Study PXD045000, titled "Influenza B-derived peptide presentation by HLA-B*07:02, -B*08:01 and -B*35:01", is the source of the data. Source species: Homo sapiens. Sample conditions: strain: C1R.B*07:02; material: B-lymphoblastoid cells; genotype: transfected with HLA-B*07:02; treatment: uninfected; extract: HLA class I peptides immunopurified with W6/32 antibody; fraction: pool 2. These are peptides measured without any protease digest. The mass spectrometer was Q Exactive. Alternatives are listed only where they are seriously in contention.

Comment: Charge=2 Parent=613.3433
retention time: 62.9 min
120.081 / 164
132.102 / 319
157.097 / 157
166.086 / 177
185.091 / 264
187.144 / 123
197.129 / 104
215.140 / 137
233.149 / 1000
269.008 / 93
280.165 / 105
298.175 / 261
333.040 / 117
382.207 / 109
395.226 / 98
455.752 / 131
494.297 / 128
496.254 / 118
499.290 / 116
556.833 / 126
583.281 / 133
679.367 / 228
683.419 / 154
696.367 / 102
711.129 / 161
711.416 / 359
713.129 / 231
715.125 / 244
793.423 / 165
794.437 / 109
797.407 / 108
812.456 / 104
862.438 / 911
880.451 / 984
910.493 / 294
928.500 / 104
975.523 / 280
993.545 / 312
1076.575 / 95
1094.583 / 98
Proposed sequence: SPLPVGQNSLTL
Reliability: almost certain, 99%
Competing matches: nothing close
PTMs: none
Theoretical neutral mass: 1224.6714 Da
Matched intensity: 68%
Backbone bonds with an ion: 8 of 11
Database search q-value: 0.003
Protein match: Activity-dependent neuroprotector homeobox protein 2 (ADNP2, Q6IQ32)
Neutral mass: 1224.672 Da
Stretches of unproven order: S1-P2, G6-N8
Assignments:
y2	233.149
b9	880.451
b9-H2O	862.438
y1	132.102
b10	993.545
y9-H2O	910.493
b10-H2O	975.523
b2	185.091
b3	298.175
b8	793.423
a2	157.097
y2-H2O	215.140
int PVGQNS	583.281
b5	494.297
int PVGQN	496.254
int PVGQ	382.207
b3-H2O	280.165
int PV	197.129
y9	928.500
b4	395.226
b11	1094.583
b11-H2O	1076.575